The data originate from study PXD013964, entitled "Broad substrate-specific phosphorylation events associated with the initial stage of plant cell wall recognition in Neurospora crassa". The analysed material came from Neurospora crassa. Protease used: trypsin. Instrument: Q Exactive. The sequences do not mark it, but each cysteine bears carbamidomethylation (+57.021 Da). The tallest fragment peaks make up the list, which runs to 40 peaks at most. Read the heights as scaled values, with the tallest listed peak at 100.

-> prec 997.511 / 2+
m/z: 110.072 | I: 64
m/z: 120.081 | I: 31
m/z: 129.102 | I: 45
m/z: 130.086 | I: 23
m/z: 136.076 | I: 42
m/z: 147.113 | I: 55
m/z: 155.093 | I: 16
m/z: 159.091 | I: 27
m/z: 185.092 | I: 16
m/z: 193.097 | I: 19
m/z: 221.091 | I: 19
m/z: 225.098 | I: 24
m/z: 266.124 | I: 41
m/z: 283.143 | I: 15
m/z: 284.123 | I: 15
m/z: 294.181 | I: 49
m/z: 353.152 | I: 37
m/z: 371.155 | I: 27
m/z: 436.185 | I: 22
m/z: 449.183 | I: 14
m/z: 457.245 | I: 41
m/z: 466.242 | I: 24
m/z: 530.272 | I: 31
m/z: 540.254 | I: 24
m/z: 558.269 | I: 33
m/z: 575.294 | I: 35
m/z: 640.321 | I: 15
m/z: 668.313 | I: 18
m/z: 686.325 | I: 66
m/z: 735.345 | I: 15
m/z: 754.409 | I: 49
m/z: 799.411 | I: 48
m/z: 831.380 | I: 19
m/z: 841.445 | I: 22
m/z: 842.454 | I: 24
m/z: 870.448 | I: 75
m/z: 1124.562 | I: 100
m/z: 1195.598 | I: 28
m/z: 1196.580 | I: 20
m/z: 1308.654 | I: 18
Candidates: {"GYLSHQLAPGESPSLYFK": "90%"}
Mods: none
Monoisotopic mass: 1992.9945 Da
Matched intensity: 81%
Bond coverage: 10 of 17
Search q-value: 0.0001
Residues whose order the peaks leave open: G1-Y2, L3-H5, P9-E11, P13-L15
Annotated peaks:
* 110.072 = immonium H
* 120.081 = immonium F
* 129.102 = y1-H2O+
* 130.086 = y1-NH3+
* 136.076 = immonium Y
* 147.113 = y1+
* 185.092 = internal-SP
* 193.097 = a2+
* 221.091 = b2+
* 225.098 = internal-SH
* 266.124 = internal-HQ
* 284.123 = internal-PGE
* 294.181 = y2+
* 371.155 = internal-PGES
* 457.245 = y3+
* 466.242 = internal-LSHQ
* 530.272 = a5+
* 540.254 = b5-H2O+
* 558.269 = b5+
* 668.313 = b6-H2O+
* 686.325 = b6+
* 754.409 = y6+
* 799.411 = b7+
* 841.445 = y7+
* 842.454 = a8+
* 870.448 = b8+
* 1124.562 = y10+
* 1195.598 = y11+